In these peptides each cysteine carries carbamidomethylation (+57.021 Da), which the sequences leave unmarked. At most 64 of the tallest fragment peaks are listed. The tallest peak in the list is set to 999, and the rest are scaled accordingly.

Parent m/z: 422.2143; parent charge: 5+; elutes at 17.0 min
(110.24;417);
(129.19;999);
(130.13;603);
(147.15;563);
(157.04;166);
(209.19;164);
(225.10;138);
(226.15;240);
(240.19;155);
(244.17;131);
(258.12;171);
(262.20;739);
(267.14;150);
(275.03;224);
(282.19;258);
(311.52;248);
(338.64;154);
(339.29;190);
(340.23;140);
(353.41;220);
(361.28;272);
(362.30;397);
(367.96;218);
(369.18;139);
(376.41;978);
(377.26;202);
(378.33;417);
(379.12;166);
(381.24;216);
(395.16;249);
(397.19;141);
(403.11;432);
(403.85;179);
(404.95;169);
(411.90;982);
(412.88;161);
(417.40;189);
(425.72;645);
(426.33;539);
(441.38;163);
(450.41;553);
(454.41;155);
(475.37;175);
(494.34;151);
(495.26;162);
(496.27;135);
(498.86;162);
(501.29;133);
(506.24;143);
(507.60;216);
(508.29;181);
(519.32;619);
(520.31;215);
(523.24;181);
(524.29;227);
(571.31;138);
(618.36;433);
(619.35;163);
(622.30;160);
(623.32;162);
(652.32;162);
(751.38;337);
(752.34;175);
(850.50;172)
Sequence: VKEHQEVVGSDGSHVGTVDK
Confidence: almost certain
Precursor mass error: +0.5 ppm; Share of listed intensity explained: 47%; Cleavages seen: 12 of 19
Peaks accounted for: immonium H = 110.24 | y1-H2O = 129.19 | y1 = 147.15 | y2-H2O = 244.17 | y2 = 262.20 | b3-H2O = 339.29 | y3 = 361.28 | b6²⁺ = 376.41 | y7²⁺ = 378.33 | b7²⁺ = 425.72 | y9²⁺ = 450.41 | b8²⁺ = 475.37 | b4 = 494.34 | y5-H2O = 501.29 | y5 = 519.32 | y5 13C = 520.31 | y6 = 618.36 | y6 13C = 619.35 | b5 = 622.30 | b6 = 751.38 | b6 13C = 752.34 | b7 = 850.50

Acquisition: The study's record names Rhizobium sp. Leaf68 and Sphingomonas sp. Leaf257. Proteins were cut into peptides with trypsin. Fragmentation: HCD; instrument: Orbitrap Fusion. Fragment m/z values are accurate only to about 0.5.